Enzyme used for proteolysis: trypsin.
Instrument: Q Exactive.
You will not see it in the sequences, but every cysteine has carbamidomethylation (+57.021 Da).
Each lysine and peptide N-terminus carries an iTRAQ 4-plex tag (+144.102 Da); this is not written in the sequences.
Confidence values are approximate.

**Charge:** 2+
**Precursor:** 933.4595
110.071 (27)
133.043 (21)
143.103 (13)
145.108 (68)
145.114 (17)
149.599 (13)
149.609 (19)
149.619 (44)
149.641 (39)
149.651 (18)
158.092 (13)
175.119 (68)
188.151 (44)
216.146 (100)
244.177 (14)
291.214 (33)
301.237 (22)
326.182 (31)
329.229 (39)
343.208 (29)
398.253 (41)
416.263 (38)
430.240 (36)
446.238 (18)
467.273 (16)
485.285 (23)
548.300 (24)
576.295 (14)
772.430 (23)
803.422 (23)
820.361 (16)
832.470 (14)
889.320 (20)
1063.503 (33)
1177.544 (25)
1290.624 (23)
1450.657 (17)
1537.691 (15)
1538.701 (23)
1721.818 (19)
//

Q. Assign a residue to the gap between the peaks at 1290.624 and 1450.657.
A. Here the gap is 160.033, a match for cysteine (C) with carbamidomethylation with its residue mass of 160.031.

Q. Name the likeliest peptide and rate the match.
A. AISCLNCMTQLSPAR (confidence 0.99)

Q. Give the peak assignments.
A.
175.12 y1
343.21 y3
430.24 y4
772.43 y7
1063.50 y9
1177.54 y10
1290.62 y11
1450.66 y12
1537.69 y13
216.15 b1
329.23 b2
416.26 b3
576.30 b4
803.42 b6
158.09 y1-NH3
326.18 y3-NH3
398.25 b3-H2O
188.15 a1
301.24 a2
548.30 a4
133.04 immonium C(cam)
145.11 cleaved tag
1538.70 y13 M+1